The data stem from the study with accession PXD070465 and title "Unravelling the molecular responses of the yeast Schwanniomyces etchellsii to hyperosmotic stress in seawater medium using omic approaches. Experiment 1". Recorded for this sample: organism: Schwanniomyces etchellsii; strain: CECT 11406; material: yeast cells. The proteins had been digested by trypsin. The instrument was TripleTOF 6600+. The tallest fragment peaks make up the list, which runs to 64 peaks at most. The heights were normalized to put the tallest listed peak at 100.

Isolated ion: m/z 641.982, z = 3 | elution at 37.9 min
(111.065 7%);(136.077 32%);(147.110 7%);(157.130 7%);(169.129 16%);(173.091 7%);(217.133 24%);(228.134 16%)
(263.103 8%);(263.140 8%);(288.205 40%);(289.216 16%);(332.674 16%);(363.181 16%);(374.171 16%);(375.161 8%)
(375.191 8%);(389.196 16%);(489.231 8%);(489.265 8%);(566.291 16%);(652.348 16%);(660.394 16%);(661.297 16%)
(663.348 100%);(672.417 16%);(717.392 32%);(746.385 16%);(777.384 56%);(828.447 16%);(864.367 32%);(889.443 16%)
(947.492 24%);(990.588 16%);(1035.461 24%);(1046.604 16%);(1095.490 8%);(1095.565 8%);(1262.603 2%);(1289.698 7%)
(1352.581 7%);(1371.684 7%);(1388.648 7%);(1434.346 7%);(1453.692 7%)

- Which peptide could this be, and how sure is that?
  LMEPFMDLGLNPYDIR
Posterior probability: 99%

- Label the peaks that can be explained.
  * 136.077 = immonium Y
* 217.133 = a2+
* 228.134 = int LN
* 288.205 = y2+
* 374.171 = b3+
* 389.196 = y6++
* 489.231 = int PYDI
* 566.291 = y4+
* 661.297 = int PFMDLG
* 663.348 = y5+
* 777.384 = y6+
* 864.367 = b7+
* 947.492 = y8+
* 1453.692 = y12+

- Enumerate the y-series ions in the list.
  y2, y4, y5, y6, y8 and y12.

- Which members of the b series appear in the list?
  b3 and b7.